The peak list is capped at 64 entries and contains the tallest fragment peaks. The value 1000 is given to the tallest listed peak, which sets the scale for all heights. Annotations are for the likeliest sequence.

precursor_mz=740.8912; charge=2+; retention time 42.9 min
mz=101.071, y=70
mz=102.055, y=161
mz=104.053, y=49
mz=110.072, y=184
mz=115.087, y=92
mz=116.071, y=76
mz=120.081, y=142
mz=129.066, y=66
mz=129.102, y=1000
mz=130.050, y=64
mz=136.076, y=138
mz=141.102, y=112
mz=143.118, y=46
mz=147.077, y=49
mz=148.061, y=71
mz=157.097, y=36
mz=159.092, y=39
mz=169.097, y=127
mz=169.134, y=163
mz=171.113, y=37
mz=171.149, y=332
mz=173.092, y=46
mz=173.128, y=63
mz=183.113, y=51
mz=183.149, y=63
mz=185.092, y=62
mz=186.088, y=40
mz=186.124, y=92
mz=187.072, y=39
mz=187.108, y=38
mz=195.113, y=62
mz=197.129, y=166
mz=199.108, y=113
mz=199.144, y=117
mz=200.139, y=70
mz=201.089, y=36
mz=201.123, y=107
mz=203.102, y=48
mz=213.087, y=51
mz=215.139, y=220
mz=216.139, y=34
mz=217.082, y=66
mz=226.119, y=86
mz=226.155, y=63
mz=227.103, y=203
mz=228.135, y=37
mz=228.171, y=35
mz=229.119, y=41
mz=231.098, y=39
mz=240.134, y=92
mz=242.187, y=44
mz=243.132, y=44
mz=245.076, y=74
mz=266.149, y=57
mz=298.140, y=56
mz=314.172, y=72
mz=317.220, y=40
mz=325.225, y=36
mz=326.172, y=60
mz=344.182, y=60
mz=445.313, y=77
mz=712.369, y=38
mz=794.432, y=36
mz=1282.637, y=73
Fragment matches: 317.220 is y3, 445.313 is y4, 1282.637 is y11, 199.144 is b2, 314.172 is b3, 242.187 is y2-H2O, 171.149 is a2, 102.055 is E immonium, 104.053 is M immonium, 136.076 is Y immonium
Best candidate: VVDADEMYLKGKL
Posterior probability: 0.90
Modifications: none | Elemental formula: C66H109N15O21S | Calculated monoisotopic mass: 1479.7643 Da | Mass error: +2.4 ppm | Share of listed intensity explained: 18% | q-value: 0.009 | Order taken from the database: A4-L9, G11-L13

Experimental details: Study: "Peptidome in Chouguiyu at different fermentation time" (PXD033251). The material is from Siniperca chuatsi. Recorded for this sample: material: fermented fish (Chouguiyu); treatment: spontaneous fermentation; time: 8 days fermentation; extract: peptide extract (0.01 M HCl, ethanol deproteinised). Digestion: none; peptides measured without protease treatment. Precursors were fragmented using HCD; instrument: Q Exactive HF.